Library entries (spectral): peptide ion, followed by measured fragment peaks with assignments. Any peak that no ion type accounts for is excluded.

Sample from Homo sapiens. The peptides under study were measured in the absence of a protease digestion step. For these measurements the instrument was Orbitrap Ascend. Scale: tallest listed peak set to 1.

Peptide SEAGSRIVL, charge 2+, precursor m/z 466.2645
132.102,0.027 [y1]
189.087,0.315 [a2]
217.082,0.234 [b2]
231.171,0.018 [y2]
288.119,0.025 [b3]
372.200,0.024 [internal-AGSR]
500.356,0.015 [y4]
587.388,0.048 [y5]
588.274,0.079 [b6]
644.409,0.285 [y6]
673.362,0.032 [a7]
697.432,0.017 [y7-H2O]
701.358,0.098 [b7]
715.447,1.000 [y7]
772.434,0.053 [a8]
800.425,0.080 [b8]
826.478,0.030 [y8-H2O]
844.490,0.011 [y8]
Confidence: near certain, 99%

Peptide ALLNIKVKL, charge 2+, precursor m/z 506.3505
132.102,0.021 [y1]
157.134,0.388 [a2]
185.129,0.126 [b2]
200.139,0.026 [internal-LN-CO]
228.134,0.080 [internal-LN]
228.171,0.026 [internal-KV]
260.197,0.098 [y2]
298.213,0.042 [b3]
341.219,0.040 [internal-LLN]
356.229,0.021 [internal-NIK]
356.266,0.031 [internal-KVK]
357.748,0.023 [y6++]
359.265,0.030 [y3]
412.256,0.080 [b4]
455.299,0.114 [internal-NIKV]
469.313,0.034 [internal-LNIK]
469.351,0.024 [y4-H2O]
487.361,0.130 [y4]
525.339,0.038 [b5]
600.444,0.112 [y5]
697.463,0.040 [y6-NH3]
714.489,0.356 [y6]
752.502,0.134 [b7]
810.548,0.039 [y7-NH3]
827.573,1.000 [y7]
940.652,0.116 [y8]
1011.694,0.765 [prec]
Confidence: near certain, 99%

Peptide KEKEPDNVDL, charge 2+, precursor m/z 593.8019
132.102,0.034 [y1]
240.134,0.034 [b2-H2O]
247.129,0.071 [y2]
461.736,0.037 [b8-H2O++]
497.273,0.039 [b4-H2O]
515.284,0.032 [b4]
519.741,0.061 [b9-NH3++]
585.286,0.056 [prec-NH3++]
672.320,0.044 [y6]
727.364,0.036 [b6]
841.406,0.074 [b7]
912.479,0.162 [a8]
923.446,0.166 [b8-NH3]
929.452,0.039 [y8]
940.474,0.377 [b8]
1055.509,0.611 [b9]
1058.501,0.074 [y9]
1186.598,1.000 [prec]
Confidence: near certain, 99%

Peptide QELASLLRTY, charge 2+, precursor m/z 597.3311
136.076,0.762 [immonium Y]
182.081,1.000 [y1]
258.109,0.113 [b2]
354.168,0.220 [b3-NH3]
552.317,0.171 [y4]
665.400,0.172 [y5]
752.427,0.586 [y6]
823.473,0.219 [y7]
936.553,0.500 [y8]
Confidence: near certain, 99%